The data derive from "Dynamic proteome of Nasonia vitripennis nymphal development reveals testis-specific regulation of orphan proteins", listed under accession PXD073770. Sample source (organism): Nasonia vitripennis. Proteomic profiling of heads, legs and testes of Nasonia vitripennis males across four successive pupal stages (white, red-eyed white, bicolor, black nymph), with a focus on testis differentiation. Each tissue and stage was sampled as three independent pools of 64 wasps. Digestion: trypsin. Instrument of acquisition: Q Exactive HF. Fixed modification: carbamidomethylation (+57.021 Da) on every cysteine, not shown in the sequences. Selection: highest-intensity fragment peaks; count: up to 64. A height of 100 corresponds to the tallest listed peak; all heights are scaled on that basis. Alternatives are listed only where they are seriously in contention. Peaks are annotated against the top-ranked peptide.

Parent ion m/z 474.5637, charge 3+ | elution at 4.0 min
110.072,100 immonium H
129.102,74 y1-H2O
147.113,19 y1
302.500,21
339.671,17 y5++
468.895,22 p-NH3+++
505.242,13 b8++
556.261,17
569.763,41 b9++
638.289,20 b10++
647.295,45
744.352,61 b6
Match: RIEETDHQEHK, highly likely
Formula: C58H92N20O22
Bonds covered: 4 of 10
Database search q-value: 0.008
From protein: Clathrin heavy chain (100114717, A0A7M7LK07)
Position in protein: 1620-1630
Taxon: Nasonia vitripennis
Measured neutral mass: 1420.669 Da